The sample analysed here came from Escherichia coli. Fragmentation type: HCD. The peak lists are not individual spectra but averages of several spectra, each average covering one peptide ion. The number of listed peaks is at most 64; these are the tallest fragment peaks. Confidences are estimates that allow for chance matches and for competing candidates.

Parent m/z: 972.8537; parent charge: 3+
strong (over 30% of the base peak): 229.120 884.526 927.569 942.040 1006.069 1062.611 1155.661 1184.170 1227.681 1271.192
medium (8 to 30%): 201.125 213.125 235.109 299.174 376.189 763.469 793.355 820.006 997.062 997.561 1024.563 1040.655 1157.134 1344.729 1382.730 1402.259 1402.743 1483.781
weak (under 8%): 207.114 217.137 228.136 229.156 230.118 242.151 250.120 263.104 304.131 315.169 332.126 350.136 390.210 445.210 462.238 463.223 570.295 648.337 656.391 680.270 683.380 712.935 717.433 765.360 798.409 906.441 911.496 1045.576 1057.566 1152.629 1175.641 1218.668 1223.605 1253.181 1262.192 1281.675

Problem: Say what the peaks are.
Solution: y19++ 1062.611, y21++ 1184.170, y22++ 1227.681, y18++ 1006.069, y23++ 1271.192, b2 229.120, y16++ 884.526, y9 927.569, y17++ 942.040, y25++ M+1 1402.743, y24++ 1344.729, y25++ 1402.259, y18-NH3++ 997.561, internal-FS 235.109, a2 201.125, y10 1040.655, y14++ 763.469, b3 376.189, y15++ 820.006, y18-H2O++ 997.062, b7 793.355, y7 717.433, internal-DF 263.104, b4 463.223, internal-FS-CO 207.114, b2 M+1 230.118, a7 765.360, y22-H2O++ 1218.668, internal-DFS 350.136, b4-H2O 445.210, y12++ 656.391, y23-H2O++ 1262.192, y4 390.210, internal-DFS-H2O 332.126, y21-NH3++ 1175.641, internal-LQ 242.151, y13++ 712.935, b8 906.441, internal-LGG 228.136

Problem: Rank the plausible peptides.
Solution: IDFSSGWLQDEITLRDLPITLLGGTR [very strong, 99%]